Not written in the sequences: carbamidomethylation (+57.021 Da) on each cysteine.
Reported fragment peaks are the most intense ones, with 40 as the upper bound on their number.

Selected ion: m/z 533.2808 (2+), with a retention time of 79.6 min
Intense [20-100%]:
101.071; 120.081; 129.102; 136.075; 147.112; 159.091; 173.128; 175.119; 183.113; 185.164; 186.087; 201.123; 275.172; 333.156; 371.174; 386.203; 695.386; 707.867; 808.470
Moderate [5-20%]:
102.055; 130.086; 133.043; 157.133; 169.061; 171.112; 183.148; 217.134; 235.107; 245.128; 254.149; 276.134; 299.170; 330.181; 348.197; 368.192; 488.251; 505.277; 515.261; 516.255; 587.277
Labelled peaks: y1 (175.119), y5 (695.386), y5++ (348.197), y6 (808.470), b3 (371.174), a1 (133.043), imm F (120.081), imm Y (136.075)
Top hit: CPLPFLYR, 90%
Theoretical neutral mass: 1064.5477 Da
Error: -0.6 ppm
Share of listed intensity explained: 30%
Precursor neutral mass: 1064.547 Da
Stretches of unproven order: C1-P2, P4-Y7

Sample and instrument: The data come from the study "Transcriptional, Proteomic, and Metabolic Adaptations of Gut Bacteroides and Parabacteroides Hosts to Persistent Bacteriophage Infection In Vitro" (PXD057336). Digestion of the proteins employed trypsin. Instrument = Orbitrap Exploris 480; fragmentation = HCD.